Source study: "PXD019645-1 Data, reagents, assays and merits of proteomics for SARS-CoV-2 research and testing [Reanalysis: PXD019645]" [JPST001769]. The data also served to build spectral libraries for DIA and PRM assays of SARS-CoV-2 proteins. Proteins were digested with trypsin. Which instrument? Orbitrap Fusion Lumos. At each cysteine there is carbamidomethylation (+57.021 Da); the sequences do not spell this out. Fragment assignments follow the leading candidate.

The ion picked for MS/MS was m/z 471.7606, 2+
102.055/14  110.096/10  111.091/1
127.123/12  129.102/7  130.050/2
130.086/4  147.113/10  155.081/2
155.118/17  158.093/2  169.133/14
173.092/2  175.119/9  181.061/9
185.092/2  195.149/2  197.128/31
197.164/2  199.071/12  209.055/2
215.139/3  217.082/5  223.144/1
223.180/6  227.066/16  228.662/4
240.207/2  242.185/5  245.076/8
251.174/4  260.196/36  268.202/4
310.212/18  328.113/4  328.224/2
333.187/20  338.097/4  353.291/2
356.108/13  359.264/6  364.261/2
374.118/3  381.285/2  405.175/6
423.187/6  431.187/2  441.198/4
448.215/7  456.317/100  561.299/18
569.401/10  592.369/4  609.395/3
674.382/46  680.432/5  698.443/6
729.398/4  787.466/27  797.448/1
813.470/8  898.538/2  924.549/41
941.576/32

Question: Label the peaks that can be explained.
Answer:
m/z 147.113: y1
m/z 260.196: y2
m/z 359.264: y3
m/z 456.317: y4
m/z 228.662: y4 2+
m/z 569.401: y5
m/z 698.443: y6
m/z 813.470: y7
m/z 245.076: b2
m/z 374.118: b3
m/z 129.102: y1-H2O
m/z 130.086: y1-NH3
m/z 242.185: y2-H2O
m/z 680.432: y6-H2O
m/z 227.066: b2-H2O
m/z 356.108: b3-H2O
m/z 102.055: a1
m/z 217.082: a2
m/z 310.212: internal-IPV

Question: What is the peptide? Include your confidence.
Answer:
1) EDEIPVLK: firm